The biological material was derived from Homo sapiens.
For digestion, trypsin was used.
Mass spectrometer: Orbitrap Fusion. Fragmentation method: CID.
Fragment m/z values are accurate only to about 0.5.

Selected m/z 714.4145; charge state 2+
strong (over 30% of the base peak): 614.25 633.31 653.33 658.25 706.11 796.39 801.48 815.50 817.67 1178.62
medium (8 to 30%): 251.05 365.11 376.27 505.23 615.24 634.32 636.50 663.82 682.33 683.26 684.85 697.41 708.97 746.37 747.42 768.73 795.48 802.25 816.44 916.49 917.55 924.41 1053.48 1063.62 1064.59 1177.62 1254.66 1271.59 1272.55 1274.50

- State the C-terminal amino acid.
  The residue is lysine (K).

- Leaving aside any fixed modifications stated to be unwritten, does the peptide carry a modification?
  Yes, list a TMT 6/10/11-plex tag on K10.

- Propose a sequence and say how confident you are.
  IHNFGLIQEK[TMT6plex]
Probability: 0.99

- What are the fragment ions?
  b2 251.05, b3 365.11, y1 376.27, y2 505.23, y3 633.31, y9(2+) 658.25, b6 682.33, y4 746.37, b7 795.48, y6 916.49, y7 1063.62, y8 1177.62